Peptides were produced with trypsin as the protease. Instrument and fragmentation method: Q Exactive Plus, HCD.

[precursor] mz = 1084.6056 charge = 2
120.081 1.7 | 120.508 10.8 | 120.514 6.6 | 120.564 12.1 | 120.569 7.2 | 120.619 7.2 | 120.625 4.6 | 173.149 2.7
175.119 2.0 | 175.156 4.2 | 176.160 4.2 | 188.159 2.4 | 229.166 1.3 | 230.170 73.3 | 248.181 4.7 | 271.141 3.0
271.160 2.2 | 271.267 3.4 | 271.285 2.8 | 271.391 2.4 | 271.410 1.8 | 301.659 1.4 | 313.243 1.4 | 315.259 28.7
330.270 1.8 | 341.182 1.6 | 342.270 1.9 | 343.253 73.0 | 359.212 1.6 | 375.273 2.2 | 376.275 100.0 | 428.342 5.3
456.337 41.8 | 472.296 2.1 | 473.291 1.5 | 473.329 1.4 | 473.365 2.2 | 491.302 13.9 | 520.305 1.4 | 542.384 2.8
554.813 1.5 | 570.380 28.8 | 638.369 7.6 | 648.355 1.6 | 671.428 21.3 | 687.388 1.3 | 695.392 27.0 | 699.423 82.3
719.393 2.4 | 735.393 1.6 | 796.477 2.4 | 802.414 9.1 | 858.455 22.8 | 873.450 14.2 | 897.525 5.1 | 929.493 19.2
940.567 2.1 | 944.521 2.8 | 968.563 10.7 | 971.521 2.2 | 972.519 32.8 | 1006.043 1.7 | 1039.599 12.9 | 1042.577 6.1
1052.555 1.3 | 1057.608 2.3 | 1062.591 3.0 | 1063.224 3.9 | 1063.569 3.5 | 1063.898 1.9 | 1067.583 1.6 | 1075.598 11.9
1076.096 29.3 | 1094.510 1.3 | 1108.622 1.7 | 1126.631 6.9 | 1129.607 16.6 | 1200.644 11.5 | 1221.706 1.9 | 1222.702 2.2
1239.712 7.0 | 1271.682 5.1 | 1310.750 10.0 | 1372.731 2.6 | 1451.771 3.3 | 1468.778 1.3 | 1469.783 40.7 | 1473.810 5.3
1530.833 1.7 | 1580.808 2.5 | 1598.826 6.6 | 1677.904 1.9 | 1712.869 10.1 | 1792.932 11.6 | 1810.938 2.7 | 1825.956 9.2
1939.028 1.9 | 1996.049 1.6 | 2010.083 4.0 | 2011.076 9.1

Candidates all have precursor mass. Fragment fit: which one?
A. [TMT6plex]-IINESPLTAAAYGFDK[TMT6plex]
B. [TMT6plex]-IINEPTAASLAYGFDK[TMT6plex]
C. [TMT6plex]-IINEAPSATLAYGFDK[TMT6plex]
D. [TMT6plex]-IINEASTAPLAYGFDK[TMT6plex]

The answer is [TMT6plex]-IINEPTAASLAYGFDK[TMT6plex], option B.

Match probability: 99%
Annotated peaks: immonium F at 120.081, tag ion at 230.170, a_1 at 315.259, int PTAA at 341.182, b_1 at 343.253, y_1 at 376.275, a_2 at 428.342, b_2 at 456.337, y_2-H2O at 473.291, y_2 at 491.302, a_3 at 542.384, b_3 at 570.380, y_3 at 638.369, a_4 at 671.428, y_4 at 695.392, b_4 at 699.423, y_12++ at 735.393, b_5 at 796.477, y_5 at 858.455, b_6 at 897.525, y_6 at 929.493, a_7 at 940.567, b_7 at 968.563, b_8 at 1039.599, y_7 at 1042.577, precursor-H2O++ at 1075.598, precursor-NH3++ at 1076.096, b_9-H2O at 1108.622, b_9 at 1126.631, y_8 at 1129.607, y_9 at 1200.644, b_10-H2O at 1221.706, b_10-H2O 13C at 1222.702, b_10 at 1239.712, y_10 at 1271.682, b_11 at 1310.750, y_11 at 1372.731, y_12-H2O at 1451.771, y_12 at 1469.783, b_12 at 1473.810, b_13 at 1530.833, y_13-H2O at 1580.808, y_13 at 1598.826, b_14 at 1677.904, y_14 at 1712.869, b_15 at 1792.932, y_15 at 1825.956